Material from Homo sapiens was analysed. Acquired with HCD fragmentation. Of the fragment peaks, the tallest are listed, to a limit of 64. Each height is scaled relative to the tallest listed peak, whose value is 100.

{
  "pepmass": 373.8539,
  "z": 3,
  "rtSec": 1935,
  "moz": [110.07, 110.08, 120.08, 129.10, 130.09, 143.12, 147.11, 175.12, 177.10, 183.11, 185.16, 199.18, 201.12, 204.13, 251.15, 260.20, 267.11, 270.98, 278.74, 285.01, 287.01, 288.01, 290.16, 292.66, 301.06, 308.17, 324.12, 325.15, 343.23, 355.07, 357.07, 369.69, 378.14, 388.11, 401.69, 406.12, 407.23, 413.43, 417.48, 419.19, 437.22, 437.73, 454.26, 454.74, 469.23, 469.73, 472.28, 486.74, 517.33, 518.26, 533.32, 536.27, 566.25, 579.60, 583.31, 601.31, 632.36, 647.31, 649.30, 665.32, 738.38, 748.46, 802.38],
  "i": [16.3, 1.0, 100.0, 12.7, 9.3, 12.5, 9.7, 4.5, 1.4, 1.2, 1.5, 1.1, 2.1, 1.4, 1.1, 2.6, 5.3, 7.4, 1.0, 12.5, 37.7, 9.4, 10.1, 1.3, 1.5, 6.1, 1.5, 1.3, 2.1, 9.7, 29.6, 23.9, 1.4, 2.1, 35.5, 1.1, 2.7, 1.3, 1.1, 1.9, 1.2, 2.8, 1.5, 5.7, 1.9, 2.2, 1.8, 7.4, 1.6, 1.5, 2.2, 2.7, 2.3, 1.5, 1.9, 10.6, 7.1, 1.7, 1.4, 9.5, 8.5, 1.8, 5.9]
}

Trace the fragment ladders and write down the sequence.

The neutral mass is 1118.540 Da for the 3+ precursor at m/z 373.8539.

The y series goes from the C-terminus, and its starting value is water plus a proton (19.018):
y1 147.11: +128.09 = K
y2 260.20: +113.09 = L/I
y3 407.23: +147.03 = M(+15.99)
y4 536.27: +129.04 = E
y5 665.32: +129.05 = E
y6 802.38: +137.06 = H
Mass difference, last y ion to MH+: 317.17 = a gap, left open

Reading, N- to C-terminus: (317.17 Da)HEEM[Oxidation]LK (unresolved stretches are given as masses). Each L may be isoleucine.

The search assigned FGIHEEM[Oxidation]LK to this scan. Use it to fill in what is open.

The gap of 317.17 is FGI, calculated 317.174.
Calculated mass 1118.543 Da; observed 1118.540 Da.

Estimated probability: 0.99
Interpreted peaks:
* 120.08 = immonium F
* 401.69 = y6²⁺
* 369.69 = y6-CH4SO²⁺
* 110.07 = immonium H
* 129.10 = y1-H2O
* 601.31 = y5-CH4SO
* 147.11 = y1
* 665.32 = y5
* 130.09 = y1-NH3
* 738.38 = y6-CH4SO
* 486.74 = y8²⁺
* 308.17 = GIH internal
* 802.38 = y6
* 454.74 = y8-CH4SO²⁺
* 267.11 = HE internal
* 536.27 = y4
* 407.23 = y3
* 260.20 = y2
* 343.23 = y3-CH4SO
* 472.28 = y4-CH4SO
* 647.31 = y5-H2O
* 518.26 = y4-H2O
* 177.10 = a2
* 251.15 = IH internal